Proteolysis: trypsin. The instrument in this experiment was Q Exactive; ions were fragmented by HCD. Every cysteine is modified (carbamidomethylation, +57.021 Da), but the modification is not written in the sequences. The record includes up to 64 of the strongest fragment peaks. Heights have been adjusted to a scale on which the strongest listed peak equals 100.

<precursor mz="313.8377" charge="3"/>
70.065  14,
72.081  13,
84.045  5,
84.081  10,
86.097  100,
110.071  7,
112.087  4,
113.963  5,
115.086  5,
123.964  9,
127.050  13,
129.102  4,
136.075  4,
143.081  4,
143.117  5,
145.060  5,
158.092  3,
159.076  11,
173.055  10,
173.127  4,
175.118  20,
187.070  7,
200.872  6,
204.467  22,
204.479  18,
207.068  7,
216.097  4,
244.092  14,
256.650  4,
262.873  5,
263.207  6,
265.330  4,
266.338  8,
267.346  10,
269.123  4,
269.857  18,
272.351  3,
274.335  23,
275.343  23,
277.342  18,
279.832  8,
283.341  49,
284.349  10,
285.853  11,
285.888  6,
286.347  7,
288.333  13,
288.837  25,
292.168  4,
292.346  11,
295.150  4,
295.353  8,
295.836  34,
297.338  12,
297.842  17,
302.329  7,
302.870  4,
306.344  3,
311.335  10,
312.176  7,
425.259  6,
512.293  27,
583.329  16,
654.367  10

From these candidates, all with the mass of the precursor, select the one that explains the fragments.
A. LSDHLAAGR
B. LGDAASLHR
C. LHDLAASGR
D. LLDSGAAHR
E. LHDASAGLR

Option B. Matched b and y ions by option: 1 for A, 8 for B, 1 for C, 2 for D and 1 for E.

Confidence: 99%
Fragment annotation: y_1 +R = 175.118 | y_2 +H = 312.176 | y_3 +L = 425.259 | y_4 +S = 512.293 | y_4^2 = 256.650 | y_5 +A = 583.329 | y_5^2 = 292.168 | y_6 +A = 654.367 | y_1-17 = 158.092 | y_2-17 = 295.150 | a_2 = 143.117 | GDA internal = 244.092 | immonium L/I = 86.097 | immonium H = 110.071 | immonium R-17 = 112.087